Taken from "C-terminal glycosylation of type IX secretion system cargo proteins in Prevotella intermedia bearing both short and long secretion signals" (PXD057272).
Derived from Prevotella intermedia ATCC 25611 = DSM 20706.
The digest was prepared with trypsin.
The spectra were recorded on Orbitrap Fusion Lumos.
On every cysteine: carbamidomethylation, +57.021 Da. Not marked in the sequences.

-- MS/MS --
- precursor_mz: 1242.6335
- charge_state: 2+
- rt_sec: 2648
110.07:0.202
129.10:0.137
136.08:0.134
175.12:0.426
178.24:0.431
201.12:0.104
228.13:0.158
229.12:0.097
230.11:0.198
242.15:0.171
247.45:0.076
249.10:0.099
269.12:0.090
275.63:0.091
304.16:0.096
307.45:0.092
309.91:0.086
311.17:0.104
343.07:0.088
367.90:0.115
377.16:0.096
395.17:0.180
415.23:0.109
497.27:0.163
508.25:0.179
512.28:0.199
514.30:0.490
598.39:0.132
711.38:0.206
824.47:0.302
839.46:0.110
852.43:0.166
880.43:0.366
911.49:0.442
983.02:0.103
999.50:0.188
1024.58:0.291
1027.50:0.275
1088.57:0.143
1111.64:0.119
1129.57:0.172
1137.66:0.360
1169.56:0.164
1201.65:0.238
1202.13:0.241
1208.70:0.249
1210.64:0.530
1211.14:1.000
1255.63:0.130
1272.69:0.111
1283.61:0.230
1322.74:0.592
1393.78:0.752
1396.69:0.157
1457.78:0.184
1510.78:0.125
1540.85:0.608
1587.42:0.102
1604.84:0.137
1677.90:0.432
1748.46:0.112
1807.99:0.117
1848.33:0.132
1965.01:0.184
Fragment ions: 175.12 [y1 +R], 304.16 [y2 +E], 514.30 [y4 +PL], 1088.57 [y9], 1201.65 [y10 +L], 1272.69 [y11 +A], 1457.78 [y13 +AN], 1604.84 [y14 +F], 228.13 [b2 +IN], 880.43 [b8], 1027.50 [b9 +F], 1283.61 [b12 +ANA], 1396.69 [b13 +L], 497.27 [y4-NH3], 711.38 [y6-CH4SO], 824.47 [y7-CH4SO], 911.49 [y8-CH4SO], 1024.58 [y9-CH4SO], 1137.66 [y10-CH4SO], 1208.70 [y11-CH4SO], 1322.74 [y12-CH4SO], 1393.78 [y13-CH4SO], 1540.85 [y14-CH4SO], 1677.90 [y15-CH4SO], 311.17 [b3-H2O], 852.43 [a8], 999.50 [a9], 1210.64 [precursor-CH4SO++], 110.07 [imm(H)], 1211.14 [precursor-CH4SO++ M+1]
Proposed peptide: INTQGTQHFANALLSLNM(ox)PLER (90%)
Mods: oxidation on M18
Theoretical neutral mass: 2483.2591 Da
Precursor error: -2.7 ppm
Explained intensity: 67%
Bond coverage: 9 of 21
Observed mass: 2483.252 Da
Order not fixed by the main ion series: I1-N2, T3-H8, A10-N11, L14-M18, P19-L20